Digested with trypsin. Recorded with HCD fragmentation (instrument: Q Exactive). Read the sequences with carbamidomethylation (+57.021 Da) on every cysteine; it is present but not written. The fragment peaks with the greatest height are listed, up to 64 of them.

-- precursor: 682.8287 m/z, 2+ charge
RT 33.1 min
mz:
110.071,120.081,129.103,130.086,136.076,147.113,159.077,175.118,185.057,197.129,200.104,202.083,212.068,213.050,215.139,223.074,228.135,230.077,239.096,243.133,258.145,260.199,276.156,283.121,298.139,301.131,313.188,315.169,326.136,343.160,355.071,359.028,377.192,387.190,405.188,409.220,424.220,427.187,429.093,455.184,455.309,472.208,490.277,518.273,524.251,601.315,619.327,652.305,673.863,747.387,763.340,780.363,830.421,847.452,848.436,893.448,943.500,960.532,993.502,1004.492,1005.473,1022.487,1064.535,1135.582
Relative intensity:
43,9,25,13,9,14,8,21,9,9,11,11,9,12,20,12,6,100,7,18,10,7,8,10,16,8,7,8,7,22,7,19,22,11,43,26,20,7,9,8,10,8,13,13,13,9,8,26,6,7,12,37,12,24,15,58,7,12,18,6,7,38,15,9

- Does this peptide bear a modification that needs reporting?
  No, there is none to report.

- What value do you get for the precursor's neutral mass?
  The m/z less the proton mass (1.00728), all multiplied by 2, is 1363.643 Da.

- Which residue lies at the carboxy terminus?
  Arginine, R.

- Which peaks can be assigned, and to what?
  y1 +R (175.118); y3 +SF (409.220); y4 +D (524.251); y5 +Q (652.305); y6 +Q (780.363); y7 +L (893.448); y8 +E (1022.487); y9 +L (1135.582); b2 +DN (230.077); b3 +L (343.160); b4 +E (472.208); y6-NH3 (763.340); y8-H2O (1004.492); y8-NH3 (1005.473); b2-H2O (212.068); b2-NH3 (213.050); b3-NH3 (326.136); b4-NH3 (455.184); a2 (202.083); a3 (315.169); int. LE-CO (215.139); int. NL (228.135); int. LE (243.133); imm. F (120.081)

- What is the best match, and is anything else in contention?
  #1 DNLELQQDSFR: confident, 99%